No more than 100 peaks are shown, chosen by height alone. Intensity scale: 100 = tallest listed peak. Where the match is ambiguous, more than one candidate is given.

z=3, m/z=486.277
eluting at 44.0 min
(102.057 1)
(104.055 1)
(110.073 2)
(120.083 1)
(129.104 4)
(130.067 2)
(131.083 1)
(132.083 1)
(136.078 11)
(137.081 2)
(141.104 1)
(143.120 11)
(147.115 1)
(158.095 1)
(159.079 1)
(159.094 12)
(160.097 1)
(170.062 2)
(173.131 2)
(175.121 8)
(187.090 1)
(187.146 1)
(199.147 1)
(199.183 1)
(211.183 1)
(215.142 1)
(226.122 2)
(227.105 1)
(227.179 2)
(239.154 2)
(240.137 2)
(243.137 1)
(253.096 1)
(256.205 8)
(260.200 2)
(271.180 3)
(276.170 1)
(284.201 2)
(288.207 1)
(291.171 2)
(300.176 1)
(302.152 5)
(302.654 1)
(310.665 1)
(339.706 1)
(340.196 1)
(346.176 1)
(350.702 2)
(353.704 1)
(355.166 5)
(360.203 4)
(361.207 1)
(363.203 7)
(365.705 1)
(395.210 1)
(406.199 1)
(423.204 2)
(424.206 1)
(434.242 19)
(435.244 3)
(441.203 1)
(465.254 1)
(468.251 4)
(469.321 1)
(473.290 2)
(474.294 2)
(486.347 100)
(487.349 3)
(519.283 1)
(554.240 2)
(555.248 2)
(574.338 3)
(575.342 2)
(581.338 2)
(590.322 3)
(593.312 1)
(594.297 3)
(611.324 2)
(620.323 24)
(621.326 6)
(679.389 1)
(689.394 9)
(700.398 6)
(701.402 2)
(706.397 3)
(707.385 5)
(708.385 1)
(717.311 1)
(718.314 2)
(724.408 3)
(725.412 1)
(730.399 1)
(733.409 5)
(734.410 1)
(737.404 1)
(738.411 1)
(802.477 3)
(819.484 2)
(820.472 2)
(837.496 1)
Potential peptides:
1) QKPGAELLWASTR	99%
Chemical formula: C65H105N19O19; Precursor neutral mass: 1455.809 Da; Order not shown by the fragments: Q1-E6
Peak identities: Imm-E (102.057) | b2-18^2 (120.083) | int. AS-28 (131.083) | y1-17 (158.095) | int. AS (159.079) | Imm-W (159.094) | Imm-W+i (160.097) | y1 (175.121) | int. LL-28 (199.183) | int. EL-28 (215.142) | int. PGA (226.122) | int. LL (227.179) | b2-18 (239.154) | b2-17 (240.137) | int. EL (243.137) | y2 (276.170) | int. LW (300.176) | y5-17^2 (302.152) | y5-17^2+i (302.654) | y5^2 (310.665) | y3-17 (346.176) | b7-18^2 (353.704) | int. PGAE (355.166) | y3 (363.203) | y4 (434.242) | y4+i (435.244) | b5-17 (465.254) | int. PGAEL (468.251) | int. PGAELL (581.338) | b6-18 (593.312) | b6-17 (594.297) | b6 (611.324) | y5 (620.323) | y5+i (621.326) | b7-18 (706.397) | b7-17 (707.385) | b7-17+i (708.385) | b7 (724.408) | b7+i (725.412) | y6 (733.409) | y6+i (734.410) | b8-18 (819.484) | b8-17 (820.472) | b8 (837.496)
Further peaks fit a co-eluting peptide: HDGLMYYTIGQR/3 at m/z 485.24, with b2 (253.096) | y3 (360.203) | b4 (423.204) | y4 (473.290) | y5 (574.338) | b6 (717.311) | y6 (737.404)

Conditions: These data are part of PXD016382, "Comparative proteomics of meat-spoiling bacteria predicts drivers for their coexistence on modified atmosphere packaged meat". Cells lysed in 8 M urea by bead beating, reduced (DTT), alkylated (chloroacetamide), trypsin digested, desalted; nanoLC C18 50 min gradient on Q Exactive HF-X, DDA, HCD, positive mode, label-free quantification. Conditions of this sample: material: bacterial cells; medium: meat simulation medium; time: exponential growth phase. Peptides were produced with trypsin as the protease. Recorded with HCD fragmentation (instrument: Q Exactive HF-X).